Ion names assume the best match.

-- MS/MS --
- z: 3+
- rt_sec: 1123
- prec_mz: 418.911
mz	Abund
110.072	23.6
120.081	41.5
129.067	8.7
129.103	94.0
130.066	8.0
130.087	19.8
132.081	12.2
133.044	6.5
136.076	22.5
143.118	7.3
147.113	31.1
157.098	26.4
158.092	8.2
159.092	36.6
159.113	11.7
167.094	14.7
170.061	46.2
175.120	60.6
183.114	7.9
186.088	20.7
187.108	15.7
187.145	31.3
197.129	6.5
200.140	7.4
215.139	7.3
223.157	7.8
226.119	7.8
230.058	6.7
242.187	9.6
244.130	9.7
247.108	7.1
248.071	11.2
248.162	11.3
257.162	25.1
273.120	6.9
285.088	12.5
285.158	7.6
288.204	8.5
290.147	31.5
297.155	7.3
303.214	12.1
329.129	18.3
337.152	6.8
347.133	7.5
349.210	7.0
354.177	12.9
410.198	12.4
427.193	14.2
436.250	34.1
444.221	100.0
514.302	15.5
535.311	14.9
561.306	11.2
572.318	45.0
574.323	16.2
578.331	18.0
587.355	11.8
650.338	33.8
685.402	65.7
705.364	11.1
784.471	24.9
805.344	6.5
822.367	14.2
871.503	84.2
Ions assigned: [(175.120, "y1"), (290.147, "y2"), (444.221, "y4"), (572.318, "y5"), (685.402, "y6"), (784.471, "y7"), (871.503, "y8"), (514.302, "y10²⁺"), (578.331, "y12²⁺"), (157.098, "b2"), (285.158, "b4"), (158.092, "y1-NH3"), (273.120, "y2-NH3"), (427.193, "y4-NH3"), (129.103, "a2"), (200.140, "a3"), (257.162, "a4"), (129.067, "int GA"), (159.113, "int VS-CO"), (186.088, "int GAG"), (187.108, "int VS"), (226.119, "int GVS-H2O"), (242.187, "int LK"), (244.130, "int GVS")]
Putative peptide: VGAGVSVLKPGDR
Assignment confidence: 0.99
Formula: C54H95N17O17
Backbone bonds with an ion: 11 of 12
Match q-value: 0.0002
Neutral mass: 1253.711 Da

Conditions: For digestion, trypsin was used. Tandem mass spectra were obtained on Orbitrap Fusion Lumos by means of HCD fragmentation.